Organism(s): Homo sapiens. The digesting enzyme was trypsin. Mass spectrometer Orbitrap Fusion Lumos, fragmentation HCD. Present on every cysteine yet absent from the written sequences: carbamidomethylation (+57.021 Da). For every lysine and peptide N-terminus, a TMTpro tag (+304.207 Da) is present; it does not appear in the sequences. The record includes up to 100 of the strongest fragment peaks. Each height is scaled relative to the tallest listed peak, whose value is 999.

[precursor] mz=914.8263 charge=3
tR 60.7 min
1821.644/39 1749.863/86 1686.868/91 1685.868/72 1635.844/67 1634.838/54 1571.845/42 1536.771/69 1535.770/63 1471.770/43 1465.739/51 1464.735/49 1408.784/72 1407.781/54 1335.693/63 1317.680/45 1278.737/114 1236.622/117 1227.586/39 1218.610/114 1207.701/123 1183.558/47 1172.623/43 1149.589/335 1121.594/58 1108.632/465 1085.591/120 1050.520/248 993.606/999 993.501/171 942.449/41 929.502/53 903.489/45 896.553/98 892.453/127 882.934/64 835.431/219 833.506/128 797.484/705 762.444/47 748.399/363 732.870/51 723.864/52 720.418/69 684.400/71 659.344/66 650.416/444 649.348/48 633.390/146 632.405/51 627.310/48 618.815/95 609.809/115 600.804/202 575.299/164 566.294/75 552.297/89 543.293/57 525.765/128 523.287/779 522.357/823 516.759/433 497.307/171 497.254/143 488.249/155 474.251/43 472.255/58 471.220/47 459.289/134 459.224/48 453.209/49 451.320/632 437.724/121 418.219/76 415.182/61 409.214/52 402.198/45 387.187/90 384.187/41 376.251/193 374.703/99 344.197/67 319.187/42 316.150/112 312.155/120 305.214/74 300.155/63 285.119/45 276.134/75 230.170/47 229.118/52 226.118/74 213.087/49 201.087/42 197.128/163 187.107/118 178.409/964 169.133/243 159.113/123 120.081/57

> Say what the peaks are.
451.320 is y1 | 522.357 is y2 | 650.416 is y3 | 797.484 is y4 | 896.553 is y5 | 993.606 is y6 | 497.307 is y6++ | 1108.632 is y7 | 1207.701 is y8 | 1278.737 is y9 | 1407.781 is y10 | 376.251 is b1 | 523.287 is b2 | 748.399 is b4 | 835.431 is b5 | 892.453 is b6 | 993.501 is b7 | 1050.520 is b8 | 1149.589 is b9 | 1236.622 is b10 | 1335.693 is b11 | 1464.735 is b12 | 1535.770 is b13 | 1634.838 is b14 | 1749.863 is b15 | 632.405 is y3-H2O | 633.390 is y3-NH3 | 459.289 is b2-CH4SO | 684.400 is b4-CH4SO | 929.502 is b7-CH4SO | 1085.591 is b9-CH4SO | 1172.623 is b10-CH4SO | 1218.610 is b10-H2O | 1317.680 is b11-H2O | 1471.770 is b13-CH4SO | 1685.868 is b15-CH4SO | 1121.594 is a9 | 159.113 is VS-CO internal | 169.133 is PV-CO internal | 187.107 is VS internal | 197.128 is PV internal | 201.087 is EA internal | 213.087 is DP internal | 226.118 is PQ internal | 229.118 is VE internal | 276.134 is FQ internal | 300.155 is VEA internal | 312.155 is VDP internal | 316.150 is SVE internal | 344.197 is PVF internal | 387.187 is SVEA internal | 415.182 is EAVD internal | 459.224 is DPVF internal | 471.220 is PQSGT internal | 472.255 is PVFQ internal | 543.293 is PVFQA internal | 120.081 is F immonium | 305.214 is intact tag | 1408.784 is y10 isotope | 1465.739 is b12 isotope | 1536.771 is b13 isotope | 1635.844 is b14 isotope | 1686.868 is b15-CH4SO isotope

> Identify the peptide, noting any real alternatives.
AM[Oxidation]PQSGTGVSVEAVDPVFQAK, 0.99

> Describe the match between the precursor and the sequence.
The calculated m/z comes out at 914.8258, for an error of +0.6 ppm.

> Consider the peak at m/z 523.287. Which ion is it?
The m/z 523.287 peak is b2, meaning the first 2 residues (AM), charge 1+.

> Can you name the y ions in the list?
y1, y2, y3, y4, y5, y6, y7, y8, y9 and y10.

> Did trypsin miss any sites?
Missed sites: 0.